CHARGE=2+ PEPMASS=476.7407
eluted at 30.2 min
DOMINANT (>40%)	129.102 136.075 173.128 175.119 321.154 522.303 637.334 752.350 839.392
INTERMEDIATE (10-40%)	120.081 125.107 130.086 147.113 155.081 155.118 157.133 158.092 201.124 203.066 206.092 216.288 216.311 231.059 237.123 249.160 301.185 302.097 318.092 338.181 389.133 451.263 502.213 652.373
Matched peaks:
* 175.119 = y1+ +R
* 338.181 = y2+ +Y
* 451.263 = y3+ +I
* 522.303 = y4+ +A
* 637.334 = y5+ +D
* 752.350 = y6+ +D
* 839.392 = y7+ +S
* 201.124 = b2+ +LS
* 502.213 = b5+ +DDA
* 158.092 = y1-NH3+
* 321.154 = y2-NH3+
* 173.128 = a2+
* 203.066 = int SD
* 231.059 = int DD
* 302.097 = int DDA
* 318.092 = int SDD
* 389.133 = int SDDA
* 136.075 = immonium Y
Top hit: LSDDAIYR (0.99)
PTMs: none; Elemental formula: C41H65N11O15; Calculated monoisotopic mass: 951.4662 Da; Bond coverage: 7 of 7; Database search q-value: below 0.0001; Protein match: C4-dicarboxylate transporter (dcuA, B4EXE6); Species: Proteus mirabilis; Observed mass: 951.467 Da

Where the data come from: Species listed for the study: Candida albicans and Proteus mirabilis HI4320. Recorded for this sample: strain: HI4320; medium: KBM cell culture medium; treatment: none (unconditioned medium); time: 5 h. Digestion of the proteins employed trypsin. Instrument of acquisition: Q Exactive HF.